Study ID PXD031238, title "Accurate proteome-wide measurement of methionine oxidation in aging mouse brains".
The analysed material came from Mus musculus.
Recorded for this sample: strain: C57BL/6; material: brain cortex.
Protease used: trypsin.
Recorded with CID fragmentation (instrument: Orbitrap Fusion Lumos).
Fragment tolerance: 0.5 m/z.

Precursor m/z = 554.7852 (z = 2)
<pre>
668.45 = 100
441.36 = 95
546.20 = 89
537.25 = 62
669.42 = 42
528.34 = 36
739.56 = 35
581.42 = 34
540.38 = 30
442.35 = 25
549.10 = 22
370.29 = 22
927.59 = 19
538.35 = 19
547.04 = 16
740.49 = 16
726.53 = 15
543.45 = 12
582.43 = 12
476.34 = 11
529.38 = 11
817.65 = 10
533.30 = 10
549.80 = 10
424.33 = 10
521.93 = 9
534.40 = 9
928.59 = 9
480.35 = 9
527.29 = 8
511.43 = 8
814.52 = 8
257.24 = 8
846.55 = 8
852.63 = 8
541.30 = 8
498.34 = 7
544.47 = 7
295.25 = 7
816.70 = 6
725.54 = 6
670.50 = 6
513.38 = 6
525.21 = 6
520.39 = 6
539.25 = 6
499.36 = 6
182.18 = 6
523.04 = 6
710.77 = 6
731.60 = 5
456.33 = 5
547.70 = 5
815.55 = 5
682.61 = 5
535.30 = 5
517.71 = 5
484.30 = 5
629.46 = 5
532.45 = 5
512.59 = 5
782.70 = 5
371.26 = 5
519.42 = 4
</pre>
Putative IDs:
1. GAQIASTGQLY (prob. 0.99)
Modified residues: none | Theoretical neutral mass: 1107.5560 Da | Intensity explained: 62% | Protein's organism: Mus musculus | Cleavage: one end was not made by the enzyme | Order taken from the database: G1-Q3, G8-Q9
Interpreted peaks: 182.18 [y1+], 257.24 [b3+], 295.25 [y2+], 370.29 [b4+], 371.26 [b4+ M+1], 424.33 [b5-NH3+], 441.36 [b5+], 442.35 [b5+ M+1], 480.35 [y4+], 511.43 [b6-NH3+], 528.34 [b6+], 529.38 [b6+ M+1], 546.20 [prec-H2O++], 581.42 [y5+], 582.43 [y5+ M+1], 629.46 [b7+], 668.45 [y6+], 669.42 [y6+ M+1], 739.56 [y7+], 740.49 [y7+ M+1], 814.52 [b9+], 815.55 [b9+ M+1], 852.63 [y8+], 927.59 [b10+], 928.59 [b10+ M+1]